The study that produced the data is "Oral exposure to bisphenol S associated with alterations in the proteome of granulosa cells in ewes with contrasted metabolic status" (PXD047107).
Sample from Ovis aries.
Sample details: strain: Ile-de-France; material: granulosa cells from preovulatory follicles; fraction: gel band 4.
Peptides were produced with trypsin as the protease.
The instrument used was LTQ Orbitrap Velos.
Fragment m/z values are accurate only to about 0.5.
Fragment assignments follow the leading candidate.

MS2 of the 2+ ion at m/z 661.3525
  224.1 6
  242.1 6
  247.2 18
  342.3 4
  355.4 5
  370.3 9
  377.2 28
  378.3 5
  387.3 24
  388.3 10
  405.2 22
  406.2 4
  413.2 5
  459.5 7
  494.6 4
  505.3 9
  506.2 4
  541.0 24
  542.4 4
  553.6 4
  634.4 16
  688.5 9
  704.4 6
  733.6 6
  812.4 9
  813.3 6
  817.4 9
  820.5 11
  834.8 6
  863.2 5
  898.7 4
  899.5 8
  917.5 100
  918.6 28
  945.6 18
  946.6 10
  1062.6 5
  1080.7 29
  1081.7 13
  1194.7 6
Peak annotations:
y4: 377.2
y5 +K: 505.3
y6 +E: 634.4
y7 +V: 733.6
y8 +S: 820.5
y9 +P: 917.5
y9^2: 459.5
y10 +Y: 1080.7
y10^2: 541.0
b2 +KL: 242.1
b3 +Y: 405.2
b6 +PSV: 688.5
b7 +E: 817.4
b8 +K: 945.6
y9-18: 899.5
y10-18: 1062.6
b2-18: 224.1
b3-18: 387.3
y4 isotope: 378.3
b3 isotope: 406.2
y5 isotope: 506.2
y9 isotope: 918.6
b8 isotope: 946.6
y10 isotope: 1081.7
Putative IDs:
1) KLYPSVEKPSSS (99%)
Precursor error: -1.6 ppm; Share of listed intensity explained: 79%; Bonds covered: 7 of 11; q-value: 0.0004; Measured neutral mass: 1320.690 Da